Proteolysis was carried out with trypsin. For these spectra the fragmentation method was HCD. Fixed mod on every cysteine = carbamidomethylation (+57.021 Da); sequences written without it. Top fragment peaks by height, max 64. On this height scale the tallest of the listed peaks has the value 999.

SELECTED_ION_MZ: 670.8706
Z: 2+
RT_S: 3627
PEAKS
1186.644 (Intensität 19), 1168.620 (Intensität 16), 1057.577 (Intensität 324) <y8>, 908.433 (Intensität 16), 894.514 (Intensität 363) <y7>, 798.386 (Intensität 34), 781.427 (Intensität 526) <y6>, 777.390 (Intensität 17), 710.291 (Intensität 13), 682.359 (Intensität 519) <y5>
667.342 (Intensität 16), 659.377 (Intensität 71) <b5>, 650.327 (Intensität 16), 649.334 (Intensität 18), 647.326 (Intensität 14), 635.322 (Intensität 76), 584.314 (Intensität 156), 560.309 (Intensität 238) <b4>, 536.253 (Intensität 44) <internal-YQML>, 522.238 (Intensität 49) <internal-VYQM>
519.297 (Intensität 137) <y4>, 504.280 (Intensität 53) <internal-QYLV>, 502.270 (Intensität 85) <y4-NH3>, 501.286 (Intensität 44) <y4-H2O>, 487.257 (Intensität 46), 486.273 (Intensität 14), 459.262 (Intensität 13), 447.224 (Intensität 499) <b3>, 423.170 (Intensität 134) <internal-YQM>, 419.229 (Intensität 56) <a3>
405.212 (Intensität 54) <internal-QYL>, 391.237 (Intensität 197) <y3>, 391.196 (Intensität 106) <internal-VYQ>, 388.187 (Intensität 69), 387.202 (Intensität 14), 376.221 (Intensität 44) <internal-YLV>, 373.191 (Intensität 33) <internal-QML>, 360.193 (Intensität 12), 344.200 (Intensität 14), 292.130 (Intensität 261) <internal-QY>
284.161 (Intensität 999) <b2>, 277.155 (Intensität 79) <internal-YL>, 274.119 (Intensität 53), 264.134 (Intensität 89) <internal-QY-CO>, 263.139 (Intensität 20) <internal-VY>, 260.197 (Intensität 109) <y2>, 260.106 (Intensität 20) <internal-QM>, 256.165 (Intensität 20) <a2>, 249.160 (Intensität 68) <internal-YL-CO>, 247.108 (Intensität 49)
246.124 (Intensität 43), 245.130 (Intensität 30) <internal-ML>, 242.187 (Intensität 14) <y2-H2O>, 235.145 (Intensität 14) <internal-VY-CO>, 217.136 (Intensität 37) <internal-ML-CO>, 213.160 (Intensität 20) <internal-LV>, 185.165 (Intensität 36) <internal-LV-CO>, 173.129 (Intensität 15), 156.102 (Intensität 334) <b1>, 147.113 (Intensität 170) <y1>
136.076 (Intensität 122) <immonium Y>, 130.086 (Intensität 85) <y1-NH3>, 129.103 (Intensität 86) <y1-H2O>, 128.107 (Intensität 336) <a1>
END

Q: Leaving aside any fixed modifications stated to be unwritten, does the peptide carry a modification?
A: Yes, namely acetylation on the N-terminus.

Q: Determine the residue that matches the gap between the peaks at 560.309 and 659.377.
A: Here the gap is 99.068, a match for valine (V) with its residue mass of 99.068.

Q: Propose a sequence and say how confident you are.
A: [Acetyl]-IQYLVYQMLK (confidence 99%)